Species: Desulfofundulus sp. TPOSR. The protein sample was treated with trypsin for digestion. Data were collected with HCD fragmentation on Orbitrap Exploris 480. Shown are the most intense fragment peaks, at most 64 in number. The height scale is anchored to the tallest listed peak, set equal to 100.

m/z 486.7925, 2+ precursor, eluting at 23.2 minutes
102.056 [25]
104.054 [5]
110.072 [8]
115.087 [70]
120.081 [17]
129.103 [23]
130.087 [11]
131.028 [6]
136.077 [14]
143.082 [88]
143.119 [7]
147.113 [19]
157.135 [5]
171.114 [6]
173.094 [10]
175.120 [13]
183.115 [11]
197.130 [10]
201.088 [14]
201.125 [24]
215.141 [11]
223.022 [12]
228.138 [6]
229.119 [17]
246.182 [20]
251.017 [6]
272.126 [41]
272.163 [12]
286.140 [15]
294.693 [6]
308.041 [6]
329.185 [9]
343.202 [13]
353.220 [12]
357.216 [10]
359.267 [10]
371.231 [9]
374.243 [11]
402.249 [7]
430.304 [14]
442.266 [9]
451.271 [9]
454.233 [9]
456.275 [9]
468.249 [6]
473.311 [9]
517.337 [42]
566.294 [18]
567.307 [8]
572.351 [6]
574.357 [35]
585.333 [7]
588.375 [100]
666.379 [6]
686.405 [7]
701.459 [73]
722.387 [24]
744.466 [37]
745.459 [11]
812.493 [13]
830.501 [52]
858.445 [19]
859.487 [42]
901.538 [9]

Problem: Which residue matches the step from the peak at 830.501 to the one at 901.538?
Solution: A residue mass of 71.037, that of alanine (A), matches the observed gap of 71.037.

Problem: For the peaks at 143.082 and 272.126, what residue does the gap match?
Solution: Difference 129.044, in line with glutamate (E) (residue mass 129.043).

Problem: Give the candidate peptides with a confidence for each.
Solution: AAELASALVK - very strong

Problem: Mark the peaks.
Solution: 147.113 = y1, 246.182 = y2, 359.267 = y3, 430.304 = y4, 517.337 = y5, 588.375 = y6, 294.693 = y6(2+), 701.459 = y7, 830.501 = y8, 901.538 = y9, 451.271 = y9(2+), 143.082 = b2, 272.126 = b3, 129.103 = y1-H2O, 130.087 = y1-NH3, 812.493 = y8-H2O, 442.266 = y9-H2O(2+), 115.087 = a2, 173.094 = internal-AE-CO, 201.088 = internal-AE, 272.163 = internal-LAS, 371.231 = internal-SALV, 102.056 = immonium E

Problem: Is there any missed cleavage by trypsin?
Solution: None were missed.

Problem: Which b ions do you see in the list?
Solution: b2 and b3.